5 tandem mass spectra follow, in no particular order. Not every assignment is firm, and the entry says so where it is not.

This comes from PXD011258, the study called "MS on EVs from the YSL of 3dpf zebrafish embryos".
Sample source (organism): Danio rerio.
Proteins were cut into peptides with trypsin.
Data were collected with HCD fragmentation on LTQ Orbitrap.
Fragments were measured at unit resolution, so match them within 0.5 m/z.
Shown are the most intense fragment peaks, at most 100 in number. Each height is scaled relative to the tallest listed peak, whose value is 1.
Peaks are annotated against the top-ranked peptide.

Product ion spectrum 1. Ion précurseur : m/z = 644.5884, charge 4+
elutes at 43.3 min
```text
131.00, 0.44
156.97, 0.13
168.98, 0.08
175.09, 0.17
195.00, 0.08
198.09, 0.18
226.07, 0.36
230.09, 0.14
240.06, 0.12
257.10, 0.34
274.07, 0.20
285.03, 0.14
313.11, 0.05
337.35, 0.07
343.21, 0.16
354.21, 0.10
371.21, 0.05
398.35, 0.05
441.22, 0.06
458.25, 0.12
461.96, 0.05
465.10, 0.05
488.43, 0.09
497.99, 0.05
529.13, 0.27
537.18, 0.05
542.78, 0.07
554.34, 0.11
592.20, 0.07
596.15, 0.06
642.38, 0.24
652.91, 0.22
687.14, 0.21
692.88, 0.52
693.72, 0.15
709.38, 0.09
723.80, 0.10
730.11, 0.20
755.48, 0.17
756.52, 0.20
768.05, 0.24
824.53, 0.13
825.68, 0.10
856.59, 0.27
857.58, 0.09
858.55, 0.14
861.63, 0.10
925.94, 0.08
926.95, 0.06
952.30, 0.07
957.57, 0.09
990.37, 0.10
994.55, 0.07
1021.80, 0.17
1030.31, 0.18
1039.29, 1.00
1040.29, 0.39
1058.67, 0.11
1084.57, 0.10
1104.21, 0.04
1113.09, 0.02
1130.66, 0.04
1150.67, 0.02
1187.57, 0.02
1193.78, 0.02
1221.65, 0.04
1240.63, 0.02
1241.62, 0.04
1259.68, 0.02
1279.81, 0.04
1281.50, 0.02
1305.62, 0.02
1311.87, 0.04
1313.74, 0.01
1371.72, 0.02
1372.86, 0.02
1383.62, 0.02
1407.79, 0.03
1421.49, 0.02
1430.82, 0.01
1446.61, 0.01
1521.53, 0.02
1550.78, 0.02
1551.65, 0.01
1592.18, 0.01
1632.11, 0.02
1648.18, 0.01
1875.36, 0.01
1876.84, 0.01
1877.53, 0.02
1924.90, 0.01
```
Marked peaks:
| m/z | ion |
|---|---|
| 175.09 | y1 +R |
| 458.25 | y4 +SPV |
| 230.09 | y4++ |
| 529.13 | y5 +A |
| 642.38 | y6 +L |
| 755.48 | y7 +L |
| 856.59 | y8 +T |
| 1130.66 | y10 +HH |
| 1371.72 | y12 +IQ |
| 861.63 | y14++ +H[+57.0215]R |
| 925.94 | y15++ +E |
| 990.37 | y16++ +E |
| 1039.29 | y17++ +P |
| 692.88 | y17+++ |
| 596.15 | b5 |
| 723.80 | b11++ |
| 257.10 | y2-NH3 |
| 354.21 | y3-NH3 |
| 441.22 | y4-NH3 |
| 1240.63 | y11-H2O |
| 1241.62 | y11-NH3 |
| 343.21 | a3 |
| 274.07 | b2 or y2 |
| 768.05 | y19+++ or b19+++ |
| 857.58 | y8 isotope |
Plausible peptides:
1. IC[+57.0215]PQPEEH[+57.0215]RIQHHTLLASPVR, low
Neutral mass: 2574.324 Da

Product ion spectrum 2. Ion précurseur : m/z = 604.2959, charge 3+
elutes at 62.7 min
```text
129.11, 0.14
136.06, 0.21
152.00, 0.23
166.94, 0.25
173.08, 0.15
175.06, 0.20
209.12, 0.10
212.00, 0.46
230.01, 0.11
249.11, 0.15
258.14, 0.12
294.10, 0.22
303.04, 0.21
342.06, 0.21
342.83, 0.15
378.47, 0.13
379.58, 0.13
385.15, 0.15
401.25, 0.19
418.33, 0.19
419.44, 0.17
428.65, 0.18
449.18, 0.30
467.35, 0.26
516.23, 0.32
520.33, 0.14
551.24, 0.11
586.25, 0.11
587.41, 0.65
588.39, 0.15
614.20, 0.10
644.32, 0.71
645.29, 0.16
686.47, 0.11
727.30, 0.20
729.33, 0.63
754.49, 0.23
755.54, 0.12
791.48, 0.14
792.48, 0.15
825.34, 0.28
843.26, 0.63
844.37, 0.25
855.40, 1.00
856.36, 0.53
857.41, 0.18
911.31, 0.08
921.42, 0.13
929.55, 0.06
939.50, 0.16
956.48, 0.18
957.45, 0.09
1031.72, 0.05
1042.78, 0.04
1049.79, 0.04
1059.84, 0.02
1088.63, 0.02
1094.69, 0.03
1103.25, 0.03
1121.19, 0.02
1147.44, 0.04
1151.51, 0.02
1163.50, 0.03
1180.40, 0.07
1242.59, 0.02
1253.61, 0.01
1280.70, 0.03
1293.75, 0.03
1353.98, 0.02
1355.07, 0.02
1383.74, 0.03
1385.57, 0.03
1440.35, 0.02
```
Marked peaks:
| m/z | ion |
|---|---|
| 303.04 | y2 +RK |
| 418.33 | y3 +D |
| 644.32 | y5 +PE |
| 855.40 | y7 +PN |
| 428.65 | y7++ |
| 467.35 | b4 |
| 614.20 | b5 +F |
| 729.33 | b6 +D |
| 843.26 | b7 +N |
| 956.48 | b8 +L |
| 129.11 | y1-H2O |
| 401.25 | y3-NH3 |
| 249.11 | b2-H2O |
| 825.34 | b7-H2O |
| 586.25 | a5 |
| 152.00 | a1 or y2++ |
| 449.18 | y11+++ or b4-H2O |
| 645.29 | y5 isotope |
| 844.37 | b7 isotope |
| 856.36 | y7 isotope |
| 957.45 | b8 isotope |
Plausible peptides:
1. [+42.0106]-HSTVFDNLPNPEDRK, medium
Neutral mass: 1809.866 Da

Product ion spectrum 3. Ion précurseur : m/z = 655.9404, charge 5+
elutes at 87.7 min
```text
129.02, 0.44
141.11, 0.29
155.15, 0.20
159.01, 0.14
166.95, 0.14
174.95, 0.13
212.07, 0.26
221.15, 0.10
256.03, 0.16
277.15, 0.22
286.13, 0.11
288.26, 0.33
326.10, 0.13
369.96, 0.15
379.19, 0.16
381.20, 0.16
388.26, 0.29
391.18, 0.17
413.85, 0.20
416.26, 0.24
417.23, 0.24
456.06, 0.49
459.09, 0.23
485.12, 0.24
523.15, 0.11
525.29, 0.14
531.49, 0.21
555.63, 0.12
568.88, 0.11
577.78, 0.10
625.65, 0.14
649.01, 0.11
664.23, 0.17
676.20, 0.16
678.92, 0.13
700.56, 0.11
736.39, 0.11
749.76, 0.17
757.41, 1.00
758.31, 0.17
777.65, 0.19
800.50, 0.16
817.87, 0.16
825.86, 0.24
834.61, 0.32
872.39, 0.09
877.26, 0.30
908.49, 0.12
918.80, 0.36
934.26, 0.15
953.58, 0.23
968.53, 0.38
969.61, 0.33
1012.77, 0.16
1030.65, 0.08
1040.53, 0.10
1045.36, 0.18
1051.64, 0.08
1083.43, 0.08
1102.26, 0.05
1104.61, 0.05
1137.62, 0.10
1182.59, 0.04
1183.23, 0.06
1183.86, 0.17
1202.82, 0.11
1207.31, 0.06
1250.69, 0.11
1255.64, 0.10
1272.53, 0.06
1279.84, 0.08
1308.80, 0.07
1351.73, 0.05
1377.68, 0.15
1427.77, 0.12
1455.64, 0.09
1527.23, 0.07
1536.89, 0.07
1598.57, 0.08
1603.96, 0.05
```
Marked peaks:
| m/z | ion |
|---|---|
| 416.26 | y3 +LKR |
| 757.41 | y6 +PED |
| 379.19 | y6++ |
| 968.53 | y8 +PN |
| 568.88 | y10++ +PA |
| 1202.82 | y22++ |
| 256.03 | b3 +APS |
| 129.02 | b3++ |
| 456.06 | b5 +AE |
| 872.39 | b8 +VEM[+57.0215] |
| 1603.96 | b15 |
| 1308.80 | b25++ |
| 141.11 | a2 |
| 758.31 | y6 isotope |
Plausible peptides:
1. APSAEVEM[+57.0215]TAYVILAHVTAQPAPNPEDLKR, very low
2. APSAEVE[+57.0215]MTAYVILAHVTAQPAPNPEDLKR, very low
3. [+57.0215]-APSAEVEMTAYVILAHVTAQPAPNPEDLKR, very low
4. APSAEVEMTAYVILAH[+57.0215]VTAQPAPNPEDLKR, very low
The fragments leave the site open.
Neutral mass: 3274.666 Da

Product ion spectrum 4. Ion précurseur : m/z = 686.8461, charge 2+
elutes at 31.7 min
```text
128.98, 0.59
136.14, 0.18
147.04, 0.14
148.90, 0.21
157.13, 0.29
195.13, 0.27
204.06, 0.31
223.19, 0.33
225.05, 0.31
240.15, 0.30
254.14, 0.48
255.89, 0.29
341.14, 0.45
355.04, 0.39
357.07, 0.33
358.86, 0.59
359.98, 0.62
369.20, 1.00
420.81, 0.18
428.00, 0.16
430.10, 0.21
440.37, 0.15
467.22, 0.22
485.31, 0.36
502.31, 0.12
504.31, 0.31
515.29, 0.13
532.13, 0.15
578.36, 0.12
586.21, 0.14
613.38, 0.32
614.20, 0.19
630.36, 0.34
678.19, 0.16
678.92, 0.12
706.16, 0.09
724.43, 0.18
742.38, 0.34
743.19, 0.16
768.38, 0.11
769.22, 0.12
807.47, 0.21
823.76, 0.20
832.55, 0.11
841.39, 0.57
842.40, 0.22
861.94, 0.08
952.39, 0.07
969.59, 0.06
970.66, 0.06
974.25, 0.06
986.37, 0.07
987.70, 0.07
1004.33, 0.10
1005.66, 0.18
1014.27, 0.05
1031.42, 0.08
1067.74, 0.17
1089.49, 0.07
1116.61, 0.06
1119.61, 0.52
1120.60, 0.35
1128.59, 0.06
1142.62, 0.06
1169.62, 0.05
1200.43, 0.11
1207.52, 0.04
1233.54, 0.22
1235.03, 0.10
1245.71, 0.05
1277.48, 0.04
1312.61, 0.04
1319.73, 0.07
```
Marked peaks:
| m/z | ion |
|---|---|
| 147.04 | y1 +K |
| 204.06 | y2 +G |
| 485.31 | y5 +GSH |
| 613.38 | y6 +K |
| 742.38 | y7 +E |
| 841.39 | y8 +V |
| 1119.61 | y10 +DY |
| 1233.54 | y11 +N |
| 254.14 | b2 +[+26.0157]-IN |
| 369.20 | b3 +D |
| 532.13 | b4 +Y |
| 1169.62 | b10 |
| 467.22 | y5-H2O |
| 724.43 | y7-H2O |
| 986.37 | y9-H2O |
| 515.29 | b4-NH3 |
| 341.14 | y3 or a3 |
| 136.14 | imm Y |
| 743.19 | y7 isotope |
| 842.40 | y8 isotope |
| 1120.60 | y10 isotope |
Plausible peptides:
1. [+26.0157]-INDYVEKGSHGK, fairly high
Bond coverage: 9 of 11 | Neutral mass: 1371.678 Da | Order not fixed by the main ion series: G8-H10

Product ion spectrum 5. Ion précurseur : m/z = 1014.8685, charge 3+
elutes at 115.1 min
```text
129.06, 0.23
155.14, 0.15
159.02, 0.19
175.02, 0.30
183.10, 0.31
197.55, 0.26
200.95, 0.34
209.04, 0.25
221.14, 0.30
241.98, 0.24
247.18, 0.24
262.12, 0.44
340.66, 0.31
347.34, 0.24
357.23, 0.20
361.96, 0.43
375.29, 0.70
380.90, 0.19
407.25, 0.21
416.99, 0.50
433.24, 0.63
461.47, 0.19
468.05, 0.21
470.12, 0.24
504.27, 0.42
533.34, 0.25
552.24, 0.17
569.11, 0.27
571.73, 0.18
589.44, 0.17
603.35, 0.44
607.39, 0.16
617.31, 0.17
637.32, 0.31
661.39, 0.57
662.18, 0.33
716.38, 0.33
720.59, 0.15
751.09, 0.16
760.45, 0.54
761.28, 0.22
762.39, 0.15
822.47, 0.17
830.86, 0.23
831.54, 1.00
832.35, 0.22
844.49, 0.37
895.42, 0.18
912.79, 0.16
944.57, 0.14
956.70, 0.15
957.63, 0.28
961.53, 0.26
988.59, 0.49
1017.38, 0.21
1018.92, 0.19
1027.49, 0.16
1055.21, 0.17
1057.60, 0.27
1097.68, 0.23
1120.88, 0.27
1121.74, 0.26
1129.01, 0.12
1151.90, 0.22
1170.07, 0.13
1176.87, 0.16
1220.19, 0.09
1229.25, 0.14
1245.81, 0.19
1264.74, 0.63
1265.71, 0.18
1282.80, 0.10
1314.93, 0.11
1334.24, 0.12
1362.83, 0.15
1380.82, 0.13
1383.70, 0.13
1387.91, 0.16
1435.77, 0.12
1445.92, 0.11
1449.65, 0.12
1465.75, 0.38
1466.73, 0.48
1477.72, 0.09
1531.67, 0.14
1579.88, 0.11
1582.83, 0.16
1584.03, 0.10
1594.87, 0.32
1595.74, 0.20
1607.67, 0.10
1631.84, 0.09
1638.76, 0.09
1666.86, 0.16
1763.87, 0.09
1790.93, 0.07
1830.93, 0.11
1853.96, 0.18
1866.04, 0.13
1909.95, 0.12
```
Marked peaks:
| m/z | ion |
|---|---|
| 175.02 | y1 +R |
| 262.12 | y2 +S |
| 375.29 | y3 +I |
| 504.27 | y4 +E |
| 603.35 | y5 +V |
| 716.38 | y6 +L |
| 844.49 | y7 +Q |
| 957.63 | y8 +L |
| 1264.74 | y11 +GSY |
| 1465.75 | y13 +SN |
| 1594.87 | y14 +E |
| 433.24 | b4 |
| 661.39 | b6 +VE |
| 760.45 | b7 +V |
| 380.90 | b7++ |
| 831.54 | b8 +A |
| 944.57 | b9 +L |
| 357.23 | y3-H2O |
| 1909.95 | y17-NH3 |
| 1097.68 | y20-H2O++ |
| 761.28 | b7 isotope |
| 832.35 | b8 isotope |
| 1265.71 | y11 isotope |
| 1595.74 | y14 isotope |
Plausible peptides:
1. [+26.0157]-VVHAVEVALATFNAESNGSYLQLVEISR, medium
Neutral mass: 3041.584 Da